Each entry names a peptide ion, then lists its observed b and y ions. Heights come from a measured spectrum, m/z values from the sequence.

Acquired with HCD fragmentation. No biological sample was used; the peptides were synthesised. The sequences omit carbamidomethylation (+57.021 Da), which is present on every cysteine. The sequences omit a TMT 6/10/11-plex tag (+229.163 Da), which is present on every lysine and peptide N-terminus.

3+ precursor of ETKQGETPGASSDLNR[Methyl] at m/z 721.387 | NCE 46
189.135 83 y1
303.178 11 y2
359.213 48 b1
409.263 12 b3^2
416.262 100 y3
460.260 18 b2
465.736 2 y9^2
473.292 12 b4^2
501.803 21 b5^2
531.289 6 y4
566.324 39 b6^2
616.848 20 b7^2
618.321 6 y5
693.885 17 b9^2
705.353 8 y6
729.404 3 b10^2
776.390 6 y7
817.518 3 b3
833.411 17 y8
873.949 4 b13^2
902.474 3 y15^2
930.464 30 y9
1002.598 2 b5
1031.512 10 y10
1131.641 4 b6
1160.554 2 y11
1217.576 4 y12
1232.689 3 b7

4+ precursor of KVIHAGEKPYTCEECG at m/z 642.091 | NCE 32
236.070 73 y2
294.218 4 b1^2
312.885 3 b4^3
343.752 7 b2^2
355.571 2 b6^3
365.113 4 y3
398.585 7 b7^3
400.294 25 b3^2
468.823 33 b4^2
504.342 20 b5^2
517.671 100 b8^3
532.853 6 b6^2
550.022 5 b9^3
587.428 2 b1
597.374 17 b7^2
604.376 46 b10^3
638.059 44 b11^3
686.497 3 b2
691.403 32 b12^3
734.417 97 b13^3
776.003 18 b8^2
777.431 100 b14^3
799.581 4 b3
906.061 2 b10^2
936.639 2 b4

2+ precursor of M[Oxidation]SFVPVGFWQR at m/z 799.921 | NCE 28
175.119 46 y1
303.178 5 y2
377.206 49 b1
464.238 22 b2
489.257 10 y3
611.306 25 b3
693.347 18 y5
710.374 91 b4
792.415 65 y6
889.468 100 y7
906.496 15 b6
963.517 7 b7
988.536 19 y8
1110.586 12 b8
1135.605 17 y9
1222.637 26 y10

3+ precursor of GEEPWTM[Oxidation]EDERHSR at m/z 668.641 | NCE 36
175.119 42 y1
200.109 1 y3^2
262.151 9 y2
278.159 26 y4^2
287.192 4 b1
342.680 100 y5^2
399.210 22 y3
400.194 13 y6^2
416.234 20 b2
464.715 4 y7^2
545.277 85 b3
555.311 3 y4
588.757 1 y9^2
642.330 27 b4
684.354 12 y5
730.323 4 y11^2
794.844 2 y12^2
799.381 4 y6
803.356 3 b11^2
828.409 24 b5
915.402 4 b13^2
928.423 2 y7
929.457 9 b6
1320.562 4 b9

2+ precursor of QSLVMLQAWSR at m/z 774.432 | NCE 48
175.119 78 y1
262.151 23 y2
358.229 83 b1
445.261 95 b2
448.230 13 y3
519.267 13 y4
558.345 98 b3
647.326 5 y5
657.413 100 b4
788.454 50 b5
891.451 4 y7
901.538 8 b6
990.519 5 y8
1029.596 2 b7
1103.603 2 y9
1190.635 3 y10